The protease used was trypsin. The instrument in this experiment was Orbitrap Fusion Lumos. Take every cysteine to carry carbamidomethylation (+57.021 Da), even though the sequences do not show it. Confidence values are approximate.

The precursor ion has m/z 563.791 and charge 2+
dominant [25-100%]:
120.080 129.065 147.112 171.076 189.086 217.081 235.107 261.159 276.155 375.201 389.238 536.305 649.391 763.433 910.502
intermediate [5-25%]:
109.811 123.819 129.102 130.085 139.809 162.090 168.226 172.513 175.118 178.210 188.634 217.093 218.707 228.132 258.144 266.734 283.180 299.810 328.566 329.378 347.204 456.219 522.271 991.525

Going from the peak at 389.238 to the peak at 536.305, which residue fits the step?
The gap comes to 147.067. The residue that fits is phenylalanine (F), residue mass 147.068.

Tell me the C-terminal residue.
It is lysine (K).

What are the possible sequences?
TDFNLFIEK, probability 99%

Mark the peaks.
120.080 is imm(F); 217.081 is b2; 189.086 is a2; 910.502 is y7; 389.238 is y3; 763.433 is y6; 375.201 is internal FNL; 536.305 is y4; 649.391 is y5; 147.112 is y1; 276.155 is y2; 261.159 is internal LF; 130.085 is y1-17; 258.144 is y2-18; 228.132 is internal NL; 522.271 is internal FNLF; 129.102 is y1-18

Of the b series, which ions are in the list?
b2.

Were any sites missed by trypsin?
No missed sites.

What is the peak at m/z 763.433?
m/z 763.433 is identified as y6, representing the last 6 residues (NLFIEK), charge 1+.